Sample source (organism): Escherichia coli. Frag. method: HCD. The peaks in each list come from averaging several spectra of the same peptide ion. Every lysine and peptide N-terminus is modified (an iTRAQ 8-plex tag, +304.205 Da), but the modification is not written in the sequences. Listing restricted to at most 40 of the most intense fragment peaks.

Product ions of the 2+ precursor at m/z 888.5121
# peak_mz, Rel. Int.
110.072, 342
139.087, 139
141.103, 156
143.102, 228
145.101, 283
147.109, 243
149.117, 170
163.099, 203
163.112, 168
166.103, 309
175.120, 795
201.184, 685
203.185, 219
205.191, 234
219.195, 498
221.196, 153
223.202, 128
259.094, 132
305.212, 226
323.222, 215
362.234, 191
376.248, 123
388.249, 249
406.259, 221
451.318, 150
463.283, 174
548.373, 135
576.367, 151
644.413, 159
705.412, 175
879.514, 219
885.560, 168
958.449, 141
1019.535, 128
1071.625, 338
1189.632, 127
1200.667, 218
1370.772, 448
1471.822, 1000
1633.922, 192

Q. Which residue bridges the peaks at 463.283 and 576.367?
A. A difference of 113.084 is observed; it matches leucine or isoleucine (L/I), residue mass 113.084.

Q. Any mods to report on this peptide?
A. None.

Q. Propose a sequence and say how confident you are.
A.
1. TGLEGEQLGIVSLR - firm

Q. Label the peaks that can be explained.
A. y1 = 175.120 | y6 = 644.413 | y8 = 885.560 | y10 = 1071.625 | y11 = 1200.667 | y13 = 1370.772 | b1 = 406.259 | b2 = 463.283 | b3 = 576.367 | b4 = 705.412 | b7 = 1019.535 | b9 = 1189.632 | b12-NH3 = 1471.822 | a3 = 548.373 | prec-H2O^2 = 879.514 | cleaved tag = 305.212

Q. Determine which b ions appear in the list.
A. b1, b2, b3, b4, b7 and b9.

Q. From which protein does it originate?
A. Translation initiation factor IF-3 (infC, P0A707), residues 27 to 40.